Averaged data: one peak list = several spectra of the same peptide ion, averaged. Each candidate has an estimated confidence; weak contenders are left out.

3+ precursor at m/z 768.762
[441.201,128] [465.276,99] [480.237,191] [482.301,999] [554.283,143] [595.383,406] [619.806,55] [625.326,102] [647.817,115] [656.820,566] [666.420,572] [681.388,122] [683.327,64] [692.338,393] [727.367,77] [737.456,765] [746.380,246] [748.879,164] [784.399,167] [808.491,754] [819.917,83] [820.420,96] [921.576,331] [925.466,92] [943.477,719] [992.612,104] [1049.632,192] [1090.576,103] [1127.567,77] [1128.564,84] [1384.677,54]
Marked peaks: 482.301 y4 | 595.383 y5 | 666.420 y6 | 737.456 y7 | 808.491 y8 | 921.576 y9 | 992.612 y10 | 1049.632 y11 | 681.388 y14++ | 480.237 b5 | 943.477 b10 | 1127.567 b12 | 465.276 y4-NH3 | 727.367 b8-H2O | 925.466 b10-H2O | 441.201 int(PSQGA) | 554.283 int(PSQGAL) | 1128.564 b12 iso1
Putative peptide: TPPPSPPAPTPSQGALAAALPPLR - probable, 90%
Theoretical neutral mass: 2303.2638 Da; Intensity explained: 73%; Backbone bonds with an ion: 11 of 23; Order not shown by the fragments: T1-S5, P6-T10, P11-S12, P21-R24

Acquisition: The sample originates from Zea mays. Fragmentation type: CID.